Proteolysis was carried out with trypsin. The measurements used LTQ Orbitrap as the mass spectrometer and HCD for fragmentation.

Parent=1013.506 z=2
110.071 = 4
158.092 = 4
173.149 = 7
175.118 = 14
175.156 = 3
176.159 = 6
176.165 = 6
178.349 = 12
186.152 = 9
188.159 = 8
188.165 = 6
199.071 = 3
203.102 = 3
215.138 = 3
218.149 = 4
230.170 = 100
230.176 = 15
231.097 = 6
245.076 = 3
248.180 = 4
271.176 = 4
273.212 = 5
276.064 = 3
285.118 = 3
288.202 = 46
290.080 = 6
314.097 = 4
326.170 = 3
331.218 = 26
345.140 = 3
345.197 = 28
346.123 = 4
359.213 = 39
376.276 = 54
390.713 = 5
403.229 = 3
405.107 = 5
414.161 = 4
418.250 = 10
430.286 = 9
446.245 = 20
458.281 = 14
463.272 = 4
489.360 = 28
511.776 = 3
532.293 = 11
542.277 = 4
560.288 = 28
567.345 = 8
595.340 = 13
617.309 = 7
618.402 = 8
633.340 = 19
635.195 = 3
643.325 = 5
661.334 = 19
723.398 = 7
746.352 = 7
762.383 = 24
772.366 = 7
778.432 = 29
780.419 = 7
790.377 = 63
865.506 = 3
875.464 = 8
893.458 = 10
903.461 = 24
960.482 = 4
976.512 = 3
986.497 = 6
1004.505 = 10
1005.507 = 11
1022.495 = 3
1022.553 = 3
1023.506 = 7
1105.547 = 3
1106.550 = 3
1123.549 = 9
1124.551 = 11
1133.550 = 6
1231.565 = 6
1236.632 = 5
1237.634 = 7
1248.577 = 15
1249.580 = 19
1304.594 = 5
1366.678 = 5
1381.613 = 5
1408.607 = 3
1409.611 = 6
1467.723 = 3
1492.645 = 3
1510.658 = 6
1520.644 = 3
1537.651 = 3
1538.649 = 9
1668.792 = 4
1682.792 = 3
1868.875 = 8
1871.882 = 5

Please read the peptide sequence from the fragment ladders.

The precursor is at m/z 1013.506, its charge is 2+, and its neutral mass is 2024.997 Da.

Beginning at water plus a proton (19.018), read the y ions from the C-terminus:
y1 376.276: +357.258 = K(+229.16)
y2 489.360: +113.084 = L/I
y3 618.402: +129.042 = E
y4 778.432: +160.030 = C(+57.02)
y5 893.458: +115.026 = D
y6 1022.495: +129.037 = E
y7 1123.549: +101.054 = T
y8 1236.632: +113.083 = L/I
Delta (MH+ - last y): 789.37 = a stretch that the mass alone does not identify

b ladder, starting at 1.007 for a proton, read from the N-terminus:
b1 359.213: +358.206 = E with the terminal +229.16
b2 446.245: +87.032 = S
b3 560.288: +114.043 = N
b4 661.334: +101.046 = T
b5 790.377: +129.043 = E
b6 903.461: +113.084 = L/I
b7 1004.505: +101.044 = T
b8 1133.550: +129.045 = E
b9 1248.577: +115.027 = D
b10 1408.607: +160.030 = C(+57.02)
b11 1537.651: +129.044 = E
How far from the last b ion to MH+ minus water? 470.34 = tentatively K(+229.16) + L/I, order unknown

The peptide comes out as (tmt)-ESNTELTEDC(cam)EIK(tmt), calculated mass 2024.998 Da. The mass differences alone cannot distinguish L from I.

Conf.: very strong
Matched peaks:
203.102 internal TE-CO
215.138 internal LT
230.170 intact tag
231.097 internal TE
245.076 internal ED
276.064 internal DC(cam)
290.080 internal C(cam)E
331.218 a1
345.140 internal NTE
346.123 internal TED
359.213 b1
376.276 y1
405.107 internal EDC(cam)
418.250 a2
446.245 b2
489.360 y2
532.293 a3
542.277 b3-H2O
560.288 b3
618.402 y3
633.340 a4
643.325 b4-H2O
661.334 b4
762.383 a5
772.366 b5-H2O
778.432 y4
790.377 b5
875.464 a6
893.458 y5
903.461 b6
976.512 a7
986.497 b7-H2O
1004.505 b7
1005.507 b7 13C
1022.495 y6
1105.547 y7-H2O
1106.550 y7-H2O 13C
1123.549 y7
1124.551 y7 13C
1133.550 b8
1236.632 y8
1237.634 y8 13C
1248.577 b9
1249.580 b9 13C
1408.607 b10
1537.651 b11